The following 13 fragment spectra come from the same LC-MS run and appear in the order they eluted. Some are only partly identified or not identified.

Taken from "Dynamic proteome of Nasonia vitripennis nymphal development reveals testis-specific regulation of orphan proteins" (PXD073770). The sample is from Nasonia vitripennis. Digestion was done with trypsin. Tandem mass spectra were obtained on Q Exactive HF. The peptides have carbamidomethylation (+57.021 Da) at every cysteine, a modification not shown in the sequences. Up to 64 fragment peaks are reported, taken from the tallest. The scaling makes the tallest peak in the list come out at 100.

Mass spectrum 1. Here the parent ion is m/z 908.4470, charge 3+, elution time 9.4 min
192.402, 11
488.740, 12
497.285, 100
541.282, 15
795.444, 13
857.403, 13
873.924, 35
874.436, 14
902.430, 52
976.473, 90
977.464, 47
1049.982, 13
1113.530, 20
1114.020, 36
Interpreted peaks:
y4: 497.29
b9: 976.47
precursor-17^3: 902.43
y14^2: 873.92
b19^2: 1113.53
b4: 541.28
b15^2: 857.40
b9^2: 488.74
Interpretation: RQQQPSGGHPQQQQQQQQQPPQR isolated at M+1, probability 45%

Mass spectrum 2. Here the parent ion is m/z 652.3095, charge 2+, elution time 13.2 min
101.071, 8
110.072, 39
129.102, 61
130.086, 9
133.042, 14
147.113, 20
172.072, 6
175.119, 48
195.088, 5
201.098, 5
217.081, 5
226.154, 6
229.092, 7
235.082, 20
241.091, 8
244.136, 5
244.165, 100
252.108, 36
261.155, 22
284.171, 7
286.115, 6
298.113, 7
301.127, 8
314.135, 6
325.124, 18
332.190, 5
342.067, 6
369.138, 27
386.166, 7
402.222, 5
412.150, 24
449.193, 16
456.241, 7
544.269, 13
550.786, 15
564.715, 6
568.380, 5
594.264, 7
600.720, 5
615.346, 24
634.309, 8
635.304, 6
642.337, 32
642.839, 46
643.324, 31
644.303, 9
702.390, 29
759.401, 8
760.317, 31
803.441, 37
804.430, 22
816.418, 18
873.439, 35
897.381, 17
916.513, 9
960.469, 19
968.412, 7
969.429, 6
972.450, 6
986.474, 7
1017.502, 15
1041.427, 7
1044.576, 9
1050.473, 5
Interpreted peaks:
y2: 244.17
y1-18: 129.10
y11: 873.44
y8: 702.39
y7: 615.35
b7-18: 412.15
y1: 147.11
y12: 960.47
b6-18: 325.12
y10: 816.42
y13: 1017.50
y1-17: 130.09
y9: 759.40
b4: 229.09
b16-18: 1041.43
b5: 286.12
y2-18: 226.15
b3: 172.07
a4: 201.10
Interpretation: GGGGGGSGGGSGGGSIPK isolated at M+1, probability 99%

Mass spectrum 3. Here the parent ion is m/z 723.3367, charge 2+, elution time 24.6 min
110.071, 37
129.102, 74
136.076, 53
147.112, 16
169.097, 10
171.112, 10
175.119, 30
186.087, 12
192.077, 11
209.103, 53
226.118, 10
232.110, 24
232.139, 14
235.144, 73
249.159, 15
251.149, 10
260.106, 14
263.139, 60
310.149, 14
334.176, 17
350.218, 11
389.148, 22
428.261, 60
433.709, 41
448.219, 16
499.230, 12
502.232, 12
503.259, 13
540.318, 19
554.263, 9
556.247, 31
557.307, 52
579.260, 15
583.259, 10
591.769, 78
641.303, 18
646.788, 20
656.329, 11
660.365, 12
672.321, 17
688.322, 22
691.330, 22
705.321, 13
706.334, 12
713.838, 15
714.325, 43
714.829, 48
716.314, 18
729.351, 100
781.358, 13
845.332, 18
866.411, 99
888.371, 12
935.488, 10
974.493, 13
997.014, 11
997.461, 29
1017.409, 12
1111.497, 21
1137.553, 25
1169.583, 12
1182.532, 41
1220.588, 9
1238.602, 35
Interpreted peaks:
y7: 729.35
y8: 866.41
y11^2: 591.77
a2: 235.14
y4: 428.26
b2: 263.14
immonium Y: 136.08
y5: 557.31
precursor-17^2 M+1: 714.83
precursor-17^2: 714.33
y8^2: 433.71
y11: 1182.53
immonium H: 110.07
y10^2: 556.25
y1: 175.12
a6: 688.32
y10: 1111.50
y12^2: 641.30
b6: 716.31
b3: 334.18
b4: 448.22
b5: 579.26
y2: 232.14
b8: 888.37
y9^2: 499.23
internal-AN: 186.09
b9: 1017.41
y11-17^2: 583.26
internal-VA: 171.11
Interpretation: YVANMHGDEPVGR isolated at M+1, probability 99%

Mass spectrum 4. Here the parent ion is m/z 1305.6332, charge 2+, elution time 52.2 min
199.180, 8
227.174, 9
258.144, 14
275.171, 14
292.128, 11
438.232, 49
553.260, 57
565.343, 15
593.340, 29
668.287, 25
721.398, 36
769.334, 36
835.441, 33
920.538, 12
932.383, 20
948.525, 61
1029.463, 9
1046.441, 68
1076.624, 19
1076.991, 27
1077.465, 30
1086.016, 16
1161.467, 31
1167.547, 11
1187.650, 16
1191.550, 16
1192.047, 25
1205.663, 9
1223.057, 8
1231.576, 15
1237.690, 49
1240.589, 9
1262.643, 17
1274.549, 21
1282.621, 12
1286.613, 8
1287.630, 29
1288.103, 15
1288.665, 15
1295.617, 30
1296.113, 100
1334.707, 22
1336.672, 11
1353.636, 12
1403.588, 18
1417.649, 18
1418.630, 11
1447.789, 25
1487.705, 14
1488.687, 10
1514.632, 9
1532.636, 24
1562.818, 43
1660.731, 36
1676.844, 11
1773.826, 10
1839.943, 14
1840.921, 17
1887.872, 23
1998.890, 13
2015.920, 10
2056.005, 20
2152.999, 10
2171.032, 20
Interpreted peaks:
precursor-17^2: 1296.11
y8: 1046.44
b8: 948.53
y4: 553.26
y3: 438.23
b13: 1562.82
y6: 769.33
b6: 721.40
y13: 1660.73
b7: 835.44
y9: 1161.47
precursor-18^2: 1295.62
b5: 593.34
y17^2: 1076.99
b12: 1447.79
y19^2 M+1: 1192.05
y5: 668.29
y12: 1532.64
y15: 1887.87
b11: 1334.71
y10: 1274.55
b18: 2171.03
b17: 2056.01
b9: 1076.62
y11: 1403.59
b10-18: 1187.65
b18^2: 1086.02
y19^2: 1191.55
b20^2: 1231.58
a5: 565.34
y2-17: 258.14
y2: 275.17
y16-17: 1998.89
b19^2: 1167.55
b14: 1676.84
internal-YQ: 292.13
y16: 2015.92
y14: 1773.83
b10: 1205.66
b2: 227.17
y12-18: 1514.63
a2: 199.18
b20-17^2: 1223.06
Interpretation: LLTQHQNIKEEIDNYTDDYQK isolated at M+2, probability 99%

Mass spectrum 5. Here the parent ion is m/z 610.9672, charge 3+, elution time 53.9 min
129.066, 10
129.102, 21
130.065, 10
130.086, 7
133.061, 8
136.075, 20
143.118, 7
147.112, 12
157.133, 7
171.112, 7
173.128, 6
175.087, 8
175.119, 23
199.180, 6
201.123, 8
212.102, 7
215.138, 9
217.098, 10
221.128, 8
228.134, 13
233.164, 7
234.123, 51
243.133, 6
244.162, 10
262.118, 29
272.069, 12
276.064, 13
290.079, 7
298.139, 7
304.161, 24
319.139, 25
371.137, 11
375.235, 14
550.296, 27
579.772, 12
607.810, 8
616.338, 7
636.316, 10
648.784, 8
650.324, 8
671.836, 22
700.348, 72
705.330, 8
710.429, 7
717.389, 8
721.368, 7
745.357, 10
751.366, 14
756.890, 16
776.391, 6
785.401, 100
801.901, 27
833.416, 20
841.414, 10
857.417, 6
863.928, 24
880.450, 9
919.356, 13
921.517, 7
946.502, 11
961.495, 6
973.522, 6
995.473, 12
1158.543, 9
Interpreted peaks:
y1: 175.12
y11^2: 671.84
immonium Y: 136.08
y8: 995.47
y9^2: 579.77
b2-18: 272.07
b3-18: 371.14
y10^2: 636.32
y9: 1158.54
y7: 880.45
y6: 717.39
b2: 290.08
y12^2: 721.37
y5: 616.34
Interpretation: ECVVALYDYTEKSPR isolated at M+1, probability 99%

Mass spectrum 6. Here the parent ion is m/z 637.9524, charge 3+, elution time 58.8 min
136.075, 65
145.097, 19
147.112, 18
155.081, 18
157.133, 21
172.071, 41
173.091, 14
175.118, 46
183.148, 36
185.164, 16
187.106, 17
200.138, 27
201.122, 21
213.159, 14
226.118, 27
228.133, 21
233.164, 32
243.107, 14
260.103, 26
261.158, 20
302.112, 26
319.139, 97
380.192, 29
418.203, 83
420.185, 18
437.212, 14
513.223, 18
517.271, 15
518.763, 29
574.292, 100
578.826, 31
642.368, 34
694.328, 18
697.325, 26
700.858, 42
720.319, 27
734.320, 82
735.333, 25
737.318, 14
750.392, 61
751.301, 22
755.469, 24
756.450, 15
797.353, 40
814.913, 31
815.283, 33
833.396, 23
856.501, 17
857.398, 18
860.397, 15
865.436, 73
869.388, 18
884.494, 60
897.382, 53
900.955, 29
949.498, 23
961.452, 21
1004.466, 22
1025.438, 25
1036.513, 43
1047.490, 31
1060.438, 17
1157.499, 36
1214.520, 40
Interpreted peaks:
y6: 574.29
b3: 319.14
y4: 418.20
y7: 734.32
immonium Y: 136.08
y8: 897.38
y1: 175.12
b2: 172.07
y11: 1214.52
y15^2: 797.35
y10: 1157.50
internal-PGPQ: 380.19
y13^2: 720.32
b3-17: 302.11
internal-VGA: 228.13
y9: 1060.44
y5: 517.27
internal-PGPQG: 437.21
Interpretation: NGFPGPQGPYYCGVGAN[Deamidated]R, probability 95%

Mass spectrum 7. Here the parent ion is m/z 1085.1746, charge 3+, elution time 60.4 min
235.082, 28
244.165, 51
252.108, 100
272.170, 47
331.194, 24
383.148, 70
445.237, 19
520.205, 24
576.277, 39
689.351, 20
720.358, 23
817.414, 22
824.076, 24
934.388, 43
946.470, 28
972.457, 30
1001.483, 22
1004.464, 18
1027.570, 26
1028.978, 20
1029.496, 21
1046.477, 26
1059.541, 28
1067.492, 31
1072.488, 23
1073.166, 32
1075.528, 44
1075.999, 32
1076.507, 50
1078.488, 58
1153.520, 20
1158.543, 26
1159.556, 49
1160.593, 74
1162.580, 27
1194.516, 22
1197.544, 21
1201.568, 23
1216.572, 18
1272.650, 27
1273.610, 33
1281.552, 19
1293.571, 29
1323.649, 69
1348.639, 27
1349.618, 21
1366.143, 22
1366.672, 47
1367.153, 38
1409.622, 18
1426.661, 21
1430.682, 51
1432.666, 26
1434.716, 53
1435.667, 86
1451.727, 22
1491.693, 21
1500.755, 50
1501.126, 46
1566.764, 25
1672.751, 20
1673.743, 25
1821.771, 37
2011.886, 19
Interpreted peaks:
b2: 252.11
y10: 1160.59
b3: 383.15
y11: 1323.65
precursor-18^3: 1078.49
y12-17: 1434.72
y2: 244.17
y19^2: 1159.56
y23^2: 1366.67
b8: 934.39
y5: 576.28
y21^2: 1273.61
y9: 1059.54
y8: 946.47
b2-17: 235.08
y26^3: 1046.48
y13: 1566.76
b4: 520.21
y3: 331.19
b10: 1194.52
y7: 817.41
y24-17^2: 1426.66
y25-18^2: 1491.69
y17^2: 1029.50
b19^2: 1153.52
y4: 445.24
b11: 1281.55
y20^2: 1216.57
b12: 1409.62
Interpretation: NHMHSVNNPYSQFQ[Deamidated]DKYTLEQIMNSPK isolated at M+2, probability 50% / NHMHSVNNPYSQ[Deamidated]FQDKYTLEQIMNSPK isolated at M+2, probability 35%

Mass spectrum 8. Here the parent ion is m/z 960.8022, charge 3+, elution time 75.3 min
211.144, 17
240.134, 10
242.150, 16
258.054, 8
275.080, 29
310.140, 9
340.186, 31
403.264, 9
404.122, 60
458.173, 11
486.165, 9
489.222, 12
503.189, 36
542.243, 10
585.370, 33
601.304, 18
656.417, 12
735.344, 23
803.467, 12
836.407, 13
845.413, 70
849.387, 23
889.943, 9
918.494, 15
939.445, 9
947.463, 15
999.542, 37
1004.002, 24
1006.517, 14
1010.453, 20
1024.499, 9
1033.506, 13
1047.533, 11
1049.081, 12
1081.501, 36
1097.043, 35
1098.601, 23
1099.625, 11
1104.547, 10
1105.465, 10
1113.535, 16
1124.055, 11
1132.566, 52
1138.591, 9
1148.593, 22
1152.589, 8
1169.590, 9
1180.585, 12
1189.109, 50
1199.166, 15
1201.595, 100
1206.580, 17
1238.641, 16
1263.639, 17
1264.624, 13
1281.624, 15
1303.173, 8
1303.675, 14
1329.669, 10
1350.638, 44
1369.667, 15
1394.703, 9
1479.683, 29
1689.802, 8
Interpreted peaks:
y14-18^2: 845.41
b3: 404.12
y19^2: 1132.57
y20^2: 1189.11
b4: 503.19
y18^2: 1097.04
b2: 275.08
y17^2: 1004.00
y10-18: 1263.64
y21^2: 1238.64
y16^2: 947.46
y10: 1281.62
y22^2 M+1: 1303.68
y10-17: 1264.62
y20-17^2: 1180.59
y19-17^2: 1124.06
y15^2: 889.94
b4-17: 486.17
y3: 403.26
y8: 1024.50
y9: 1152.59
b2-17: 258.05
y22^2: 1303.17
Interpretation: CNEVIAWLDANQLAEKEEFTDKQK isolated at M+1, probability 99%

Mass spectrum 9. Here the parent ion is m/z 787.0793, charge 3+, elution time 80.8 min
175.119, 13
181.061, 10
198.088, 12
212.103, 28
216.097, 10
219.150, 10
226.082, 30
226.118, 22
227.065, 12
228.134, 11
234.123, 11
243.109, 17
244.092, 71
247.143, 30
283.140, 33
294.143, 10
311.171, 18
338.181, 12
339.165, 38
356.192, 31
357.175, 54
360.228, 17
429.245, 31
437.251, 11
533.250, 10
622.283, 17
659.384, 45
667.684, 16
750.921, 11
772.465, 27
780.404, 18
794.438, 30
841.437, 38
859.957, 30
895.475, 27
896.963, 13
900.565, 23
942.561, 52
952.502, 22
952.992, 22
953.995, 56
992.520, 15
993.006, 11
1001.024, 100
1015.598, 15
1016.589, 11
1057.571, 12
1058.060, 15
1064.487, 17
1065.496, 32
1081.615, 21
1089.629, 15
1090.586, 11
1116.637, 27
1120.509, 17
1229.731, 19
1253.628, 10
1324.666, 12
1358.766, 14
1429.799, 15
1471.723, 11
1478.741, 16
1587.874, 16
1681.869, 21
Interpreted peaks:
y19^2: 1001.02
b2: 244.09
b3: 357.18
y6: 659.38
b3-18: 339.17
internal-PNA: 283.14
y15^2: 794.44
y16^2: 859.96
b2-18: 226.08
internal-PN: 212.10
y7: 772.47
y17^2: 895.48
y10: 1116.64
y8: 900.57
y18^2: 952.50
y11: 1229.73
precursor-18^3: 780.40
b6-17: 622.28
y15: 1587.87
y19^3: 667.68
y19-17^2: 992.52
y9: 1015.60
y13: 1429.80
y12: 1358.77
y1: 175.12
b2-17: 227.07
y20^2: 1057.57
y14^2: 750.92
internal-LN: 228.13
a2: 216.10
Interpretation: QDLPNAMSAAELTDKLGLNSLR isolated at M+2, probability 99%

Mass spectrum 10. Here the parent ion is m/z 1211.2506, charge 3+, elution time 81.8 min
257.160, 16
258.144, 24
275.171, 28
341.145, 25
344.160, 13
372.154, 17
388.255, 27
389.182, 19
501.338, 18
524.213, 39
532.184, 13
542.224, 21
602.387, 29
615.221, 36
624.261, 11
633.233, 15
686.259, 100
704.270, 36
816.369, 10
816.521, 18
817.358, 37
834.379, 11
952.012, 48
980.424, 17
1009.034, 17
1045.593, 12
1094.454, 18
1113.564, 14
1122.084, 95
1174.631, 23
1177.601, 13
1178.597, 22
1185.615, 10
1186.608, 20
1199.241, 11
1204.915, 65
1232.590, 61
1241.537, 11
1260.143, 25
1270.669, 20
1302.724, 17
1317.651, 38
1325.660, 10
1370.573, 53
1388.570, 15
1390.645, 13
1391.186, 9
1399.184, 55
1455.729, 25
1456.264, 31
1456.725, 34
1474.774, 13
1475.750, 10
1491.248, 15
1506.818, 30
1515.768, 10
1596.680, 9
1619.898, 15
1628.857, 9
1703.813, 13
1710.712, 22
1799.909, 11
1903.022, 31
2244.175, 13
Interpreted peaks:
y20^2: 1122.08
precursor-18^3: 1204.92
y24^2: 1399.18
b11-18: 1370.57
y17^2: 952.01
y23^2: 1317.65
b7-17: 817.36
b6-17: 704.27
y17: 1903.02
y13: 1506.82
y5: 602.39
y2: 275.17
y3: 388.26
y22^2: 1260.14
y25^2: 1455.73
internal-PEN: 341.15
y2-17: 258.14
y10: 1174.63
b14-18: 1710.71
y21^2: 1186.61
b3: 389.18
y7: 816.52
b9-18: 1094.45
y4: 501.34
y18^2: 1009.03
b3-17: 372.15
y11: 1302.72
b8-17: 980.42
y2-18: 257.16
b5-17: 633.23
b11: 1388.57
y14: 1619.90
y26^2: 1491.25
y20-17^2: 1113.56
y21-18^2: 1177.60
b4-17: 532.18
y9: 1045.59
b10-18: 1241.54
internal-PENPGE: 624.26
b7: 834.38
b7-18: 816.37
b13-18: 1596.68
Interpretation: QPYCTALYDFEPENPGELGFKENDTITLIQK isolated at M+1, probability 99%

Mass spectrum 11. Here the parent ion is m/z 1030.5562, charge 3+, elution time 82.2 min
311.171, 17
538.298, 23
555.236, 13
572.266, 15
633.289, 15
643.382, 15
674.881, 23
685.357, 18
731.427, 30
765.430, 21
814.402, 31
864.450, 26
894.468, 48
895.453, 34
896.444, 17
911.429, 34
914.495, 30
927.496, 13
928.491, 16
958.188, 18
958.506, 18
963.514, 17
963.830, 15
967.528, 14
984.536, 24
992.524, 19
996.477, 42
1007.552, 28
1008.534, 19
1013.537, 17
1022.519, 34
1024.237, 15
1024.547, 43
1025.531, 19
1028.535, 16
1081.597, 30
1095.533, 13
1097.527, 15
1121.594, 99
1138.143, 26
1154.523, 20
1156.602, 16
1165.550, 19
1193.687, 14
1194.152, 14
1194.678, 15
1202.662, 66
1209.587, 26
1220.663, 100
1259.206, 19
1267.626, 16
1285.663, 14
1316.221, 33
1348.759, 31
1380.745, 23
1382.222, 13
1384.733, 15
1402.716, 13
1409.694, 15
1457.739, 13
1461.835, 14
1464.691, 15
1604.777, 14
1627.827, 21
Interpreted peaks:
y10: 1220.66
y9: 1121.59
y20^2: 1202.66
y7: 894.47
precursor-17^3: 1024.55
y22^2: 1316.22
b7: 814.40
y11: 1348.76
y12^2: 731.43
y18^2: 1081.60
y8: 1007.55
y19^2: 1138.14
b17^2: 984.54
y11^2: 674.88
y4: 538.30
y23^2: 1380.75
y6: 765.43
b14: 1627.83
y25^3: 992.52
y21^2: 1259.21
y16-17^2: 958.51
b6: 685.36
y24^3: 963.51
b3-18: 311.17
b9: 1028.54
b10: 1156.60
b8 M+1: 928.49
b5: 572.27
b12: 1384.73
precursor-18^3: 1024.24
y12: 1461.84
b11: 1285.66
y20-17^2: 1194.15
b5-17: 555.24
b8: 927.50
Interpretation: LSQENIELTKEVQDLKVNIENISYLR isolated at M+1, probability 99%

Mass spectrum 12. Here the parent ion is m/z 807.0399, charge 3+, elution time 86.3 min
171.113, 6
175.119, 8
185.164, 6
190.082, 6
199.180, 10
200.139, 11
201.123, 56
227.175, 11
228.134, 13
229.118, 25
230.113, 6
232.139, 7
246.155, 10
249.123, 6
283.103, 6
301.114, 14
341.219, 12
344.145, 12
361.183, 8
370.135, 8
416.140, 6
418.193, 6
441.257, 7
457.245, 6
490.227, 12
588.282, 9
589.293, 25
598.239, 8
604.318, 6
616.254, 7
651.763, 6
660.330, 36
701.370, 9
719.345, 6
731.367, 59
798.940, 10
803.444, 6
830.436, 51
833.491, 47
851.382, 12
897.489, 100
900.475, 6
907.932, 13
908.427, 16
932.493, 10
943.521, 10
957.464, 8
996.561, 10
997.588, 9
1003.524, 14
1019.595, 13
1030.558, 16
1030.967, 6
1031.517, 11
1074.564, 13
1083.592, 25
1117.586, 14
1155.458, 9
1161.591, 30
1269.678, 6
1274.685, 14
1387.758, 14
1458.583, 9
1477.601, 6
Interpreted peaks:
y7: 731.37
y8: 830.44
y6: 660.33
y5: 589.29
y17^2 M+1: 908.43
y10: 1030.56
y11: 1117.59
y17^2: 907.93
internal-VAAV: 341.22
y16^2: 851.38
y4: 490.23
y9: 943.52
b11: 1155.46
b14-18: 1458.58
y1: 175.12
y18^2: 957.46
y3: 361.18
y2: 232.14
b3: 230.11
Interpretation: SAAEM[Oxidation]VLADDNFSSIVAAVEEGR with a sodium ion in place of a proton (+21.982 Da); the site is not settled, probability 90%

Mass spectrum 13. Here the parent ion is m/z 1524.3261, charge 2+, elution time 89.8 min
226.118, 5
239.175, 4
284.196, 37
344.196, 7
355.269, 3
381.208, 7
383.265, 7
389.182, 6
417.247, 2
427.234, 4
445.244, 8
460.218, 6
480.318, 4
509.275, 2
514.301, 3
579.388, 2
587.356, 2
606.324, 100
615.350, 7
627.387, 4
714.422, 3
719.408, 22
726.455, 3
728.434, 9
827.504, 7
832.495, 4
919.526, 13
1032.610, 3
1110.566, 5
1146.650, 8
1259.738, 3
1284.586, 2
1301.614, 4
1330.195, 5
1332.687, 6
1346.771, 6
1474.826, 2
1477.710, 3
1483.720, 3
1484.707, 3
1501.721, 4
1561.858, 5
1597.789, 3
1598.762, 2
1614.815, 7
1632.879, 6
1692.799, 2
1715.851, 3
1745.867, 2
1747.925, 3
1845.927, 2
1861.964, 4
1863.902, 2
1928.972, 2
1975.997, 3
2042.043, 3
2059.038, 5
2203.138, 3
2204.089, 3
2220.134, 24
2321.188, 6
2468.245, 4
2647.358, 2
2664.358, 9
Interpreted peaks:
y5: 606.32
b3: 284.20
y20: 2220.13
y6: 719.41
y8: 919.53
y24: 2664.36
internal-PVFT: 445.24
y10: 1146.65
b4: 383.27
y3: 381.21
internal-PVF: 344.20
b8: 827.50
y12: 1346.77
internal-TPFN: 460.22
internal-PQY: 389.18
y21: 2321.19
y24^2: 1332.69
y15: 1632.88
y14: 1561.86
internal-PQ: 226.12
y20^2: 1110.57
y7: 832.50
b5: 480.32
y22: 2468.25
y17: 1861.96
b7: 726.46
a4: 355.27
y16: 1747.93
y11: 1259.74
y18: 1976.00
y9: 1032.61
y13: 1474.83
b6: 579.39
y24-17: 2647.36
y4: 509.28
Interpretation: GLIVPVFTPFNNDASQSLNLSIIPQYAK isolated at M+1, probability 99%